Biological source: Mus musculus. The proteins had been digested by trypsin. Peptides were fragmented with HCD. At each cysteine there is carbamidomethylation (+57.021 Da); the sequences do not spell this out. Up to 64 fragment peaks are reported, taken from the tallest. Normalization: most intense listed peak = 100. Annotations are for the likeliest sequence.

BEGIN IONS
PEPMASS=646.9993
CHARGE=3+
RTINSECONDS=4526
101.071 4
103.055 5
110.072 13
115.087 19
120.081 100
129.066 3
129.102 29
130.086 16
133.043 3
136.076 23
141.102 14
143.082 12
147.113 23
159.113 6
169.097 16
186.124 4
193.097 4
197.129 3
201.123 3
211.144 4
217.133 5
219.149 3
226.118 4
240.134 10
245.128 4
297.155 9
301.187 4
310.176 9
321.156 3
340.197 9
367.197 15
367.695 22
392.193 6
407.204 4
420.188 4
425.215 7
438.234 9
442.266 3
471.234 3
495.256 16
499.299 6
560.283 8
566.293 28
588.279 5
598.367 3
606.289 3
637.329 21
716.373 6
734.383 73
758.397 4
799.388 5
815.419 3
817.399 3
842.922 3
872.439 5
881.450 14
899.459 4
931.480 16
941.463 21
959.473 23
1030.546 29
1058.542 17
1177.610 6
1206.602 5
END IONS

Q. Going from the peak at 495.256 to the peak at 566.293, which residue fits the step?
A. Difference 71.037, in line with alanine (A) (residue mass 71.037).

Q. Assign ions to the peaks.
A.
147.113  y1
310.176  y2
367.197  y3
438.234  y4
495.256  y5
566.293  y6
637.329  y7
734.383  y8
367.695  y8++
881.450  y9
143.082  b2
499.299  b5
598.367  b6
758.397  b7
815.419  b8
872.439  b9
959.473  b10
1058.542  b11
129.102  y1-H2O
130.086  y1-NH3
941.463  b10-H2O
471.234  b10-H2O++
115.087  a2
931.480  a10
1030.546  a11
101.071  int(AG-CO)
129.066  int(AG)
141.102  int(PA-CO)
169.097  int(PA)
201.123  int(LS)
217.133  int(FP-CO)
240.134  int(PAA)
245.128  int(FP)
297.155  int(PAAG)
425.215  int(PAAGAG)
120.081  immonium F
133.043  immonium C(cam)
136.076  immonium Y

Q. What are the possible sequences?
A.
* AALSRVCGGSVFPAAGAGYK (prob. 99%)